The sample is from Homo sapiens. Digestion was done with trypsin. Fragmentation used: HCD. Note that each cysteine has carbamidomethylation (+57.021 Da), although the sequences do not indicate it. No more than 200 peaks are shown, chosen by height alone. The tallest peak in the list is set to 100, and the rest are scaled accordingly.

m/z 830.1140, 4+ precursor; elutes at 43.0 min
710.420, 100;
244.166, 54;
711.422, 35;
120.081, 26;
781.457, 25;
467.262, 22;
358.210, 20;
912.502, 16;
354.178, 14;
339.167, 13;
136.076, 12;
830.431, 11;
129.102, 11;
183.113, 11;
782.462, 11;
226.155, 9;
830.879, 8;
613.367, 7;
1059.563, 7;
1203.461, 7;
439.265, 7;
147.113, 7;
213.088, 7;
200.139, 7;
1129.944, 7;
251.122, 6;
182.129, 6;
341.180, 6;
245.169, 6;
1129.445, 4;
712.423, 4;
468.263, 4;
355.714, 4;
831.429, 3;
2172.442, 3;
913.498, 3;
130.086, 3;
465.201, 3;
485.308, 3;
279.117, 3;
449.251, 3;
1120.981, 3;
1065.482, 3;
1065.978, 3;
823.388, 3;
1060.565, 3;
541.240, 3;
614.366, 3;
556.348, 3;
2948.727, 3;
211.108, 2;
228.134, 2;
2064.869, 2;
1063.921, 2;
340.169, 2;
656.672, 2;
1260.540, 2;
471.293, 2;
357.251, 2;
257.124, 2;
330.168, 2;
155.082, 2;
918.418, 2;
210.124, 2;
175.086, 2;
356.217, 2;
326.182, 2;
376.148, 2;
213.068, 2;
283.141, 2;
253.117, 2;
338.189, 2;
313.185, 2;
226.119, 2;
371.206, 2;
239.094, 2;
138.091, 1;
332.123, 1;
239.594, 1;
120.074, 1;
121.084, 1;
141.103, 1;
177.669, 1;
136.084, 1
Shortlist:
#1 APDTNKEDDSKDNDSESDYMFMAPGAGAIPK at M+1 (good, 90%)
Formula: C138H210N36O55S2
Bonds covered: 11 of 30
Taxon: Homo sapiens
Precursor neutral mass: 3316.427 Da (M+1 peak)
Order not shown by the fragments: A1-Y19, G27-A28
Identified fragments: 147.113 is y1, 244.166 is y2, 357.251 is y3, 485.308 is y5, 556.348 is y6, 613.367 is y7, 710.420 is y8, 355.714 is y8^2, 781.457 is y9, 912.502 is y10, 1059.563 is y11, 1063.921 is b19^2, 1129.445 is b20^2, 129.102 is y1-18, 130.086 is y1-17, 226.155 is y2-18, 141.103 is a2, 155.082 is int. PG, 213.088 is int. PD, 226.119 is int. APG, 251.122 is int. MF-28, 257.124 is int. GAGA, 279.117 is int. MF, 283.141 is int. PGAG, 313.185 is int. AGAI, 354.178 is int. PGAGA, 467.262 is int. PGAGAI, 120.081 is F immonium, 136.076 is Y immonium, 121.084 is F immonium 13C, 245.169 is y2 13C, 356.217 is y8^2 13C, 468.263 is int. PGAGAI 13C, 614.366 is y7 13C, 711.422 is y8 13C, 712.423 is y8 13C2, 782.462 is y9 13C, 913.498 is y10 13C, 1060.565 is y11 13C, 1129.944 is b20^2 13C